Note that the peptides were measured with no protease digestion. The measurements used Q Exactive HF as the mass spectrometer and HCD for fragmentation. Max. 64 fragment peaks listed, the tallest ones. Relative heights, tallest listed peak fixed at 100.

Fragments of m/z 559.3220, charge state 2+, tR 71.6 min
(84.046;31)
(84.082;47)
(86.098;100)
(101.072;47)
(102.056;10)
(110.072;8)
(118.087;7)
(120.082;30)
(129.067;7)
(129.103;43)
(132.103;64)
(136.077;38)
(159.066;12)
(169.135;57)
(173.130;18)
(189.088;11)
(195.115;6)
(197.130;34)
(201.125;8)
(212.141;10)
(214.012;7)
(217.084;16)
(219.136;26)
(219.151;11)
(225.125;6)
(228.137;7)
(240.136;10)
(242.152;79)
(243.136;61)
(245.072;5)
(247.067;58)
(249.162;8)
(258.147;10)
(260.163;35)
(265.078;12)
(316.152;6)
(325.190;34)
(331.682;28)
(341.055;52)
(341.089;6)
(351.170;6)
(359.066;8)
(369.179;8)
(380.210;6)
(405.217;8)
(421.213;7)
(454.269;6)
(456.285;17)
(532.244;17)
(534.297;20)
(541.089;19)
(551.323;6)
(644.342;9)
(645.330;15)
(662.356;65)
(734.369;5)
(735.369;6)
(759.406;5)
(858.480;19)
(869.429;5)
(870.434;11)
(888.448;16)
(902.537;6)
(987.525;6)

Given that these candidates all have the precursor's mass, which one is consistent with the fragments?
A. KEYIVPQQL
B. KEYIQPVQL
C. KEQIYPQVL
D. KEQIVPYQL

The answer is B, KEYIQPVQL.

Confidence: secure
Labelled peaks:
| m/z | ion |
|---|---|
| 84.046 | imm. E-H2O |
| 84.082 | imm. K-NH3 |
| 86.098 | imm. L/I |
| 101.072 | imm. Q |
| 102.056 | imm. E |
| 132.103 | y1 |
| 136.077 | imm. Y |
| 240.136 | b2-H2O |
| 242.152 | y2-H2O |
| 243.136 | y2-NH3 |
| 258.147 | b2 |
| 260.163 | y2 |
| 325.190 | int. QPV |
| 331.682 | b5++ |
| 380.210 | b6++ |
| 405.217 | int. YIQ |
| 421.213 | b3 |
| 456.285 | y4 |
| 534.297 | b4 |
| 644.342 | b5-H2O |
| 645.330 | b5-NH3 |
| 662.356 | b5 |
| 759.406 | b6 |
| 858.480 | b7 |